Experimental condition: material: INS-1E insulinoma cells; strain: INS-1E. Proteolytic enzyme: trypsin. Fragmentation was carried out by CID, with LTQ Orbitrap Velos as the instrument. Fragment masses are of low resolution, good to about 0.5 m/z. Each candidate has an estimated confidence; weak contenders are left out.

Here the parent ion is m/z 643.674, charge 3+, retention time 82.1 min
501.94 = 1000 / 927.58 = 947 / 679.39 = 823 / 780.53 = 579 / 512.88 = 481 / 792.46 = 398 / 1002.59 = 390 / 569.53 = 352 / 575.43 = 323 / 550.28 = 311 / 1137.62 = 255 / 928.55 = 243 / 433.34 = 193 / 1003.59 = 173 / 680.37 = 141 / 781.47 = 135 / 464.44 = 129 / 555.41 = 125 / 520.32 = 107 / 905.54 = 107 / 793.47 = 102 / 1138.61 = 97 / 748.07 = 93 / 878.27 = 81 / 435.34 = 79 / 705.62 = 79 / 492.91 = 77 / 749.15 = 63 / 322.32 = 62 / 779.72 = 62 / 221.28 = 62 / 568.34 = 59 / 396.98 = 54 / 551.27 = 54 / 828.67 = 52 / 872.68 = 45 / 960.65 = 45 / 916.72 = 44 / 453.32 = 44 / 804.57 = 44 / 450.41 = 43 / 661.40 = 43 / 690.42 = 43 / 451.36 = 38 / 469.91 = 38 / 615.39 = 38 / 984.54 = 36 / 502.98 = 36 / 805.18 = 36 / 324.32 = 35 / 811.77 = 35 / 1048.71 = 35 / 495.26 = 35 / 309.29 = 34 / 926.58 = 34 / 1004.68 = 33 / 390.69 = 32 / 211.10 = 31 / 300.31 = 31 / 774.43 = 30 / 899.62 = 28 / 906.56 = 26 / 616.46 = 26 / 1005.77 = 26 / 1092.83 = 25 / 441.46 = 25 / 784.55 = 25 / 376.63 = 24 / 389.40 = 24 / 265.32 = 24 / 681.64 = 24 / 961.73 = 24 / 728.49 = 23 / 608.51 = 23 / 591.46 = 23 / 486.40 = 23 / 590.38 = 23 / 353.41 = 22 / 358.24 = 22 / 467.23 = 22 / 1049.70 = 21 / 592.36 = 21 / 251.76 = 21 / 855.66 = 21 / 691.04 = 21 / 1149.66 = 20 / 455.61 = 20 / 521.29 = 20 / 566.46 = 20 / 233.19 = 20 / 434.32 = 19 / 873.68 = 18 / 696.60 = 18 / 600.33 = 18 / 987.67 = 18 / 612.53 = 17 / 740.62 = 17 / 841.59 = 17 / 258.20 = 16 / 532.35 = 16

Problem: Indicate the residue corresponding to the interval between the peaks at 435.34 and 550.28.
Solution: The residue matching the gap of 114.94 is aspartate (D), residue mass 115.03.

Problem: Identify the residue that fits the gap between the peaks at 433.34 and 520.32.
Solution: Observed difference: 86.98. Matching residue: serine (S). Residue mass: 87.03.

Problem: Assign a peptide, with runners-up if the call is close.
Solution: [+304.2054]-QSPYFPLLEDLM[+15.9949]R 0.99

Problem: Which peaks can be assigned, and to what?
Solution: 433.34 [b(1)] | 434.32 [b(1)+i] | 435.34 [y(3)] | 453.32 [y(7)²⁺] | 464.44 [b(5)²⁺] | 501.94 [y(8)²⁺] | 512.88 [b(6)²⁺] | 520.32 [b(2)] | 521.29 [b(2)+i] | 550.28 [y(4)] | 551.27 [y(4)+i] | 569.53 [b(7)²⁺] | 575.43 [y(9)²⁺] | 661.40 [y(5)-H2O] | 679.39 [y(5)] | 680.37 [y(5)+i] | 690.42 [b(9)²⁺] | 705.62 [y(11)²⁺] | 748.07 [b(10)²⁺] | 780.53 [b(4)] | 781.47 [b(4)+i] | 792.46 [y(6)] | 793.47 [y(6)+i] | 878.27 [b(12)²⁺] | 905.54 [y(7)] | 906.56 [y(7)+i] | 927.58 [b(5)] | 928.55 [b(5)+i] | 1002.59 [y(8)] | 1003.59 [y(8)+i] | 1137.62 [b(7)] | 1138.61 [b(7)+i] | 1149.66 [y(9)]

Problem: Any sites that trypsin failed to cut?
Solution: None.

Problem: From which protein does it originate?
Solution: Calmodulin-regulated spectrin-associated protein 1 (Camsap1, D3Z8E6, Rattus norvegicus), residues 253 to 265.

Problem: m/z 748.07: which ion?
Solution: m/z 748.07, ion b(10)²⁺, the first 10 residues (QSPYFPLLED), charge 2+.

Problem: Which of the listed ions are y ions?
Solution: y3, y4, y5, y6, y7, y8, y9 and y11.